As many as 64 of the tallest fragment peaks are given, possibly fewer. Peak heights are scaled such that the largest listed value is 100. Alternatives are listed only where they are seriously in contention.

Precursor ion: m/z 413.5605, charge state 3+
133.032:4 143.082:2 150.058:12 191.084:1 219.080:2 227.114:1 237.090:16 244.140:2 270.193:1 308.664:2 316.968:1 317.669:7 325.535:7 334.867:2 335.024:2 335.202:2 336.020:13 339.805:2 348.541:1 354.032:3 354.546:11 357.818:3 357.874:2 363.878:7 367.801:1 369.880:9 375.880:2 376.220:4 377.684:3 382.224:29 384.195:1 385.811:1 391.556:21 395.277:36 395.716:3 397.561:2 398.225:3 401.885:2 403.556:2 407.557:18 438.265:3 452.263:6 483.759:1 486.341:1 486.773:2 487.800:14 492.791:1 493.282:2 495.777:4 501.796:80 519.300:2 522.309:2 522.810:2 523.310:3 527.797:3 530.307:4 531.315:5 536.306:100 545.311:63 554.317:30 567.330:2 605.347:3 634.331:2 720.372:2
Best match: SRFKDRIVSM
Estimated probability: 0.99
Mods: none | Chemical formula: C53H91N17O15S | Precursor mass error: -0.4 ppm | Cleavages seen: 7 of 9 | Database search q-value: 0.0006 | Protein: Cohesin subunit SA-2 (STAG2, Q8N3U4) | Position in protein: 369-378 | Precursor neutral mass: 1237.660 Da | Residues the ladder does not order: S1-R2, F3-K4
Fragment ions: y1 150.058; y2-18 219.080; b2-17 227.114; y2 237.090; b2 244.140; internal-RI 270.193; b5-18^2 308.664; b5^2 317.669; b6^2 395.716; precursor-18^3 407.557; b7^2 452.263; b8-18^2 492.791; b8-17^2 493.282; b8^2 501.796; b4 519.300; b9-18^2 536.306; b9^2 545.311; y5 605.347; b5 634.331; y6 720.372

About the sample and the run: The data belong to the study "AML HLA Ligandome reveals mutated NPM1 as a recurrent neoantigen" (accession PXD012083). Source species: Homo sapiens. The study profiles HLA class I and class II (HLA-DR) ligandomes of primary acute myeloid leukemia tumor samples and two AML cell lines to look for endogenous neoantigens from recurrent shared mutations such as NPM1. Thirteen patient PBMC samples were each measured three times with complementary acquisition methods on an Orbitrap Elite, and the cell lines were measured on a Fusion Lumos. Recorded for this sample: material: peripheral blood mononuclear cells; clinical group: acute myeloid leukemia; extract: HLA-bound peptides (immunoprecipitation). No protease digestion was performed before the peptides were measured. Fragmentation: CID.